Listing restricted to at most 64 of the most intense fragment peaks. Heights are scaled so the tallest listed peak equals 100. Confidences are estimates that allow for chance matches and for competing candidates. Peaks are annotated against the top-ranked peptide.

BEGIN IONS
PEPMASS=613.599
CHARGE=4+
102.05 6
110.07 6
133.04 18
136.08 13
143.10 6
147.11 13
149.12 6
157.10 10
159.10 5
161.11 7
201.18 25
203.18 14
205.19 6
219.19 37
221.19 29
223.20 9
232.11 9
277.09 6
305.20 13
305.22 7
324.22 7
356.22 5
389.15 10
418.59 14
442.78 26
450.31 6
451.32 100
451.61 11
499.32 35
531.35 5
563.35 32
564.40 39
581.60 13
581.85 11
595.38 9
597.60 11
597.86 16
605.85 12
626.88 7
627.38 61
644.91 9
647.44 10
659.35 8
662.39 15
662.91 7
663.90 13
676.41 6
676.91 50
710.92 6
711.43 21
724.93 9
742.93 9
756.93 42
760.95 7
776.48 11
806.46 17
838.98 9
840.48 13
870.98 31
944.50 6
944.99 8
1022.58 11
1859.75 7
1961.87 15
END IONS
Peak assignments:
451.32 y1+
564.40 y2+
711.43 y3+
356.22 y3++
840.48 y4+
442.78 b2++
499.32 b3++
563.35 b4++
627.38 b5++
676.91 b6++
756.93 b7++
806.46 b8++
870.98 b9++
944.50 b10++
647.44 y3-CH4SO+
324.22 y3-CH4SO++
776.48 y4-CH4SO+
597.60 precursor-CH4SO++++
277.09 int. EM[Oxidation]
389.15 int. C[Carbamidomethyl]VE
102.05 imm(E)
133.04 imm(C(cam))
305.22 whole tag
597.86 precursor-CH4SO++++ M+1
944.99 b10++ M+1
Peptide candidates:
* [iTRAQ8plex]-M[Oxidation]K[iTRAQ8plex]LQQVC[Carbamidomethyl]VEM[Oxidation]IK[iTRAQ8plex]	99%
PTMs: an iTRAQ 8-plex tag on the N-terminus, oxidation on M1, an iTRAQ 8-plex tag on K2, carbamidomethylation on C7, oxidation on M10 and an iTRAQ 8-plex tag on K12 | Explained intensity: 58% | Backbone bonds with an ion: 10 of 11 | Precursor neutral mass: 2450.367 Da

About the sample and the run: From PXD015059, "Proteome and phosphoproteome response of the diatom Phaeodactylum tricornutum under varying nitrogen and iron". Derived from Phaeodactylum tricornutum. These spectra were measured on LTQ Orbitrap Velos.